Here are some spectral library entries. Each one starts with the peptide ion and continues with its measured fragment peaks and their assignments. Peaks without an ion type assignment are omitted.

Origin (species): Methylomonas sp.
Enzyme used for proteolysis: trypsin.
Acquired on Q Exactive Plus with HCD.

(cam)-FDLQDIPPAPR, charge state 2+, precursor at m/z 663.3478
101.071   9 <imm. Q>
120.081   22 <imm. F>
141.102   5 <int PA-CO>
158.093   4 <y1-NH3>
169.097   4 <int PA>
175.119   9 <y1>
177.102   87 <a1>
183.150   3 <int IP-CO>
201.123   6 <int DL-CO>
211.144   3 <int IP>
214.155   2 <int LQ-CO>
229.118   3 <int DL>
242.151   5 <int LQ>
244.093   17 <int QD>
255.145   6 <y2-NH3>
266.150   7 <int PPA>
272.172   11 <y2>
292.129   27 <a2>
320.124   75 <b2>
343.208   2 <y3>
357.178   15 <int DLQ>
405.216   3 <a3>
423.238   3 <y4-NH3>
433.210   12 <b3>
440.262   10 <y4>
520.289   16 <y5-NH3>
537.315   100 <y5>
561.264   3 <b4>
650.398   44 <y6>
676.294   9 <b5>
765.425   19 <y7>
876.463   6 <y8-NH3>
893.484   18 <y8>
1006.568   15 <y9>
1121.600   7 <y10>
Certainty: 90%

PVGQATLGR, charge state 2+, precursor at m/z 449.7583
101.072   4 <imm. Q>
112.087   3 <imm. R-NH3>
129.103   13 <int VG-CO>
143.118   4 <int LG-CO>
155.081   1 <int AT-H2O>
157.097   1 <int VG>
157.109   1 <y1-H2O>
158.092   6 <y1-NH3>
169.134   98 <a2>
171.113   1 <int LG>
173.093   1 <int AT>
175.119   15 <y1>
186.088   5 <int GQ>
187.144   2 <int TL-CO>
197.129   18 <b2>
215.114   4 <y2-NH3>
215.139   2 <int TL>
232.140   5 <y2>
254.150   7 <b3>
257.124   3 <int GQA>
285.158   2 <int VGQ>
328.198   5 <y3-NH3>
345.224   3 <y3>
358.173   3 <int GQAT>
382.209   2 <b4>
425.251   1 <a5>
429.245   2 <y4-NH3>
436.221   2 <b5-NH3>
446.272   10 <y4>
453.248   3 <b5>
500.282   2 <y5-NH3>
517.310   18 <y5>
627.354   1 <y6-H2O>
628.343   4 <y6-NH3>
645.368   8 <y6>
684.379   3 <y7-H2O>
685.365   8 <y7-NH3>
702.389   100 <y7>
784.434   2 <y8-NH3>
801.458   37 <y8>
Certainty: 99%

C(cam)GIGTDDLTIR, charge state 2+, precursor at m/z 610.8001
112.087   2 <imm. R-NH3>
133.043   24 <a1>
141.066   2 <int GT-H2O>
143.118   15 <int GI-CO>
158.093   5 <y1-NH3>
159.076   3 <int GT>
171.113   4 <int GI>
175.119   31 <y1>
187.144   13 <int LT-CO>
190.065   22 <a2>
197.129   13 <int LT-H2O>
200.049   6 <b2-H2O>
215.139   10 <int LT>
218.059   100 <b2>
228.135   5 <int GIG>
271.177   5 <y2-NH3>
288.203   5 <y2>
303.148   20 <a3>
313.133   2 <b3-H2O>
331.144   31 <b3>
372.225   5 <y3-NH3>
389.132   3 <int GTDD>
389.251   9 <y3>
436.728   4 <y8-H2O++>
485.313   3 <y4-NH3>
502.335   36 <y4>
599.352   3 <y5-H2O>
601.793   3 <precursor-H2O++>
602.288   4 <precursor-NH3++>
617.362   29 <y5>
732.388   18 <y6>
815.427   2 <y7-H2O>
833.438   17 <y7>
872.447   14 <y8-H2O>
890.458   100 <y8>
1003.544   17 <y9>
1060.564   12 <y10>
Certainty: 99%